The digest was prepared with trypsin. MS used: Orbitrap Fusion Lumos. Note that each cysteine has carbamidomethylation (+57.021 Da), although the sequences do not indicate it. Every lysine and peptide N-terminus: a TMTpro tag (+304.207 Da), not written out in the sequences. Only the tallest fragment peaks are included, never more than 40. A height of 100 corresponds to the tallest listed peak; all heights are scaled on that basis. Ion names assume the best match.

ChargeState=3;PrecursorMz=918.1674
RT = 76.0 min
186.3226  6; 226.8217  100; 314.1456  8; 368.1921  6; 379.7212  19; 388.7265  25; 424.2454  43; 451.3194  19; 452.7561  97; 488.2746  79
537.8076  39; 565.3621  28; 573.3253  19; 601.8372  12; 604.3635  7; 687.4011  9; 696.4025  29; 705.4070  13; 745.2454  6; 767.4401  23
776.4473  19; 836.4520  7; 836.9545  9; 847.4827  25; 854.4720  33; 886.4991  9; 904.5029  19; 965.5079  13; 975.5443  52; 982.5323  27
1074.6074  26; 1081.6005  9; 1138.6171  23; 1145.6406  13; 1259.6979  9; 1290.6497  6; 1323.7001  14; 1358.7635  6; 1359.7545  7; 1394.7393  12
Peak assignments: {"y_1": 451.32, "y_2": 565.36, "y_3": 696.40, "y_4": 767.44, "y_5": 854.47, "y_6": 982.53, "y_7": 1081.60, "y_8": 1138.62, "y_10": 1323.70, "y_11": 1394.74, "b_3": 604.36, "b_4": 705.41, "b_5": 776.45, "b_6": 847.48, "b_7": 904.50, "b_8": 975.54, "b_9": 1074.61, "b_10": 1145.64, "b_12": 1259.70, "b_13": 1358.76, "y_5-H2O": 836.45, "y_6-NH3": 965.51, "b_4-H2O": 687.40, "b_7-H2O": 886.50, "internal AGQG": 314.15}
Best hit: S(fo)LATAAGAVAGGVAGQGVQSAMNK
Reliability: 0.85
Modified residues: formylation on S1 | Elemental formula: C104[13C]14H200N30[15N]4O38S | Calculated monoisotopic mass: 2751.4835 Da | Precursor error: -1.1 ppm | Explained intensity: 49% | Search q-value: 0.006 | Order not fixed by the main ion series: S1-A3, G15-Q16